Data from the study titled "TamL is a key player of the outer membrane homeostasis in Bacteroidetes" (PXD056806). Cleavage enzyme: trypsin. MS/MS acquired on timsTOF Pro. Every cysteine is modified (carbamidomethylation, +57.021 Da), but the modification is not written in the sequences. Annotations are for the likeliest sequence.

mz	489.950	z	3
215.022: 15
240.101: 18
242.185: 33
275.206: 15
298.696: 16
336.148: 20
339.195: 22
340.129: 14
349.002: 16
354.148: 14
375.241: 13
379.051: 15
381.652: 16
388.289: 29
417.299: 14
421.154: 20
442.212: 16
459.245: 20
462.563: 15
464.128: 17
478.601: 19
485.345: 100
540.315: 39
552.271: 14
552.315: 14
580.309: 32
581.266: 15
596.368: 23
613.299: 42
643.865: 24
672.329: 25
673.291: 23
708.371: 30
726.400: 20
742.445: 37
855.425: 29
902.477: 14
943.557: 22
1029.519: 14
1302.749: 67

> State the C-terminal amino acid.
K, that is, lysine.

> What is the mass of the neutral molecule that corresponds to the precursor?
Applying (m/z − 1.00728) × 3 yields 1466.828 Da.

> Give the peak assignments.
275.206  y(2)
388.289  y(3)
485.345  y(4)
742.445  y(6)
540.315  y(9)^2
613.299  b(5)
726.400  b(6)
855.425  b(7)
596.368  y(5)-NH3
298.696  y(5)-NH3^2
1302.749  y(11)-H2O
708.371  b(6)-H2O
242.185  IK internal

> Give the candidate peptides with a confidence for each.
FQLHSIEQPIKK
Estimated confidence: 99%